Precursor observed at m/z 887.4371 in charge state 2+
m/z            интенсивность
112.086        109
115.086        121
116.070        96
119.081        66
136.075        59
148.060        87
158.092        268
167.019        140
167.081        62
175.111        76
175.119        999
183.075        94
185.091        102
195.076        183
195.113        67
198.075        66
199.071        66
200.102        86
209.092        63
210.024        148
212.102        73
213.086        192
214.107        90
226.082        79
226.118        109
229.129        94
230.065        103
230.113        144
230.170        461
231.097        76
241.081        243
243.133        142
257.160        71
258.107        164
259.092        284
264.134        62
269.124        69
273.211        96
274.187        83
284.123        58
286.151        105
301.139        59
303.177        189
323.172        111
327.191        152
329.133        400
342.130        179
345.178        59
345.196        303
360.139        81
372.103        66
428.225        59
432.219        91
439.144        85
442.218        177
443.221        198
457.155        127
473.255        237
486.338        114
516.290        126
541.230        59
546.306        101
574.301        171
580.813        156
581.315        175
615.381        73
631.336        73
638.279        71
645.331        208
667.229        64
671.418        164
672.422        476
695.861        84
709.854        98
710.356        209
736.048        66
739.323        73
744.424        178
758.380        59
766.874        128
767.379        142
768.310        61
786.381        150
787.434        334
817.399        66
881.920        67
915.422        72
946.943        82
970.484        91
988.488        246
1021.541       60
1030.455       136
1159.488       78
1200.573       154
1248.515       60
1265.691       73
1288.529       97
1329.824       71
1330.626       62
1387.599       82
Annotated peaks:
112.086 → imm R-NH3
158.092 → y1-NH3
175.119 → y1
230.170 → whole tag
257.160 → y2-NH3
274.187 → y2
342.130 → int PDE
345.196 → b1
457.155 → int PDEN[Deamidated]
473.255 → b2
486.338 → y4
546.306 → a3
574.301 → b3
615.381 → y5
744.424 → y6
786.381 → b5
915.422 → b6
970.484 → y8-H2O
988.488 → y8
1030.455 → b7
1159.488 → b8
1200.573 → y10
1288.529 → b9
1387.599 → b10
Plausible peptides:
1) [TMT6plex]-DQTPDEN[Deamidated]EEVIVR	99%
Mods: a TMT 6/10/11-plex tag on the N-terminus and deamidation on N7
Calculated mass: 1772.8631 Da
Mass error: -2.0 ppm
Residues the ladder does not order: P4-D5

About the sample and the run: Species: Homo sapiens. Digested with trypsin. Acquired on Q Exactive.